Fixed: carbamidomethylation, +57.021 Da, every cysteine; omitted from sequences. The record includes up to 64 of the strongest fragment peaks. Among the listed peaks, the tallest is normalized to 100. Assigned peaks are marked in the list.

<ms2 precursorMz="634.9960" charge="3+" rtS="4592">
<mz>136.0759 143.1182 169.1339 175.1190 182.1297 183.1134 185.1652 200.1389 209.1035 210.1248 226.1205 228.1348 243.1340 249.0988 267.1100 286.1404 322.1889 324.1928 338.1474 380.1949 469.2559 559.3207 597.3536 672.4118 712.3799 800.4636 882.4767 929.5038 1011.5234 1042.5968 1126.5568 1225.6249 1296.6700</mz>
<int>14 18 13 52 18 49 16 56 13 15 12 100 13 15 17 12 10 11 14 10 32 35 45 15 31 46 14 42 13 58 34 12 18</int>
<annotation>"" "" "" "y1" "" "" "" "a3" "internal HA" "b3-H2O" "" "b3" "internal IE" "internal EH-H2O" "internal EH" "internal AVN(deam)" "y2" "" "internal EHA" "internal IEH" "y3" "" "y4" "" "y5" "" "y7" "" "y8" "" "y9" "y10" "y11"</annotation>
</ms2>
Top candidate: GAVIEHAVN(deam)EGLDKFFR
Certainty: confident
Elemental formula: C86H131N23O26; Calculated mass: 1901.9636 Da; Matched intensity: 60%; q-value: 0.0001; Protein match: Trigger factor (tig, A0AAD3X5Z6); Observed mass: 1901.966 Da; Order not fixed by the main ion series: G1-V3, I4-H6, G11-L12

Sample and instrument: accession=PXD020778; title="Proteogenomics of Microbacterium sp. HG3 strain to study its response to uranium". The sample was sourced from Microbacterium sp. Recorded for this sample: strain: HG3. The peptides come from proteins digested with trypsin. These spectra were measured on Q Exactive HF.